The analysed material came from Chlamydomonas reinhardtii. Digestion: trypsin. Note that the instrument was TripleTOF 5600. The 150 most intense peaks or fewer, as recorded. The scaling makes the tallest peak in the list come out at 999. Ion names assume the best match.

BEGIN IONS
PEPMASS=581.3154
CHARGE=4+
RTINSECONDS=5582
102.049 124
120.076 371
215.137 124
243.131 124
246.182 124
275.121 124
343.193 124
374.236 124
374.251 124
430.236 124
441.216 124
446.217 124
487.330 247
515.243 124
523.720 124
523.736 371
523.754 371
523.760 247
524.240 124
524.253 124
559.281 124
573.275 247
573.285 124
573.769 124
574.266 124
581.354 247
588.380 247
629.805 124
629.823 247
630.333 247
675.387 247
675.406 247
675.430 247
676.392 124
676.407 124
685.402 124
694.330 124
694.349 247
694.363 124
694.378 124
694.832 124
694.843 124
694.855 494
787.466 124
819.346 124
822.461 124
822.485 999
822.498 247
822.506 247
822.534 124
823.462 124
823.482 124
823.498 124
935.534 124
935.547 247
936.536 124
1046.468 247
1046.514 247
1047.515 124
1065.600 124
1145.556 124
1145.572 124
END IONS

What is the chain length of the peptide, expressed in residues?
Number of residues: 22.

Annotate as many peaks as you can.
  246.182 y2+
  374.236 y4+
  487.330 y5+
  588.380 y6+
  675.406 y7+
  822.461 y8+
  935.547 y9+
  559.281 b5+
  1046.468 b10+
  523.736 b10++
  1145.556 b11+
  573.275 b11++
  629.805 b12++
  694.330 b13++
  524.240 b10++ isotope
  676.407 y7+ isotope

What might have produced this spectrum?
NLHHGVSADDVLELFSTLGAVK
Conf.: 0.99
Not ruled out: none

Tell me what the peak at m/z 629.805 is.
That peak, m/z 629.805, is b12++: the first 12 residues (NLHHGVSADDVL), charge 2+.